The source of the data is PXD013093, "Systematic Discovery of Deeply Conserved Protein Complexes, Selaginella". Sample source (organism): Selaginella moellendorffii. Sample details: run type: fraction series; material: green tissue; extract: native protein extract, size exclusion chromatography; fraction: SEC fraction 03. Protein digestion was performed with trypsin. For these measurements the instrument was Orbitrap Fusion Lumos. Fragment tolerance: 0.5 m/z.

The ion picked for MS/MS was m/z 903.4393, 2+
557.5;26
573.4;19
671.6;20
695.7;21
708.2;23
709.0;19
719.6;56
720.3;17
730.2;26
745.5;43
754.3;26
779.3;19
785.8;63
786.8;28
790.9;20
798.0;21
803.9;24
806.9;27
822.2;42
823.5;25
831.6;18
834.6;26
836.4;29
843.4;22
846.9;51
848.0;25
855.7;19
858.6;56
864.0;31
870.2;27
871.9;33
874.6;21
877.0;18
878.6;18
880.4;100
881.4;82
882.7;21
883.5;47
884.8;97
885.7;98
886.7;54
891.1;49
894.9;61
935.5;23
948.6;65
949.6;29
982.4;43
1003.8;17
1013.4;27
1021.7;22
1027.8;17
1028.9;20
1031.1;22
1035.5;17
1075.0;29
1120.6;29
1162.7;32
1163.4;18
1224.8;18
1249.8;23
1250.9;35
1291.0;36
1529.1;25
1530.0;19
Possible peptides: {"(-17.03)-QQEFGGDLYNNPSIIK": "99%"}
Molecular formula: C81H120N20O27 | Theoretical neutral mass: 1804.8632 Da | Explained intensity: 23% | Cleavages seen: 8 of 15 | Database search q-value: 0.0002 | Measured neutral mass: 1804.864 Da
Labelled peaks: y5 557.5, b5 573.4, y6 671.6, y13++ 719.6, b7 745.5, y7 785.8, y7 M+1 786.8, b8 858.6, y8 948.6, y8 M+1 949.6, b9 1021.7, b11 1249.8, y12 1291.0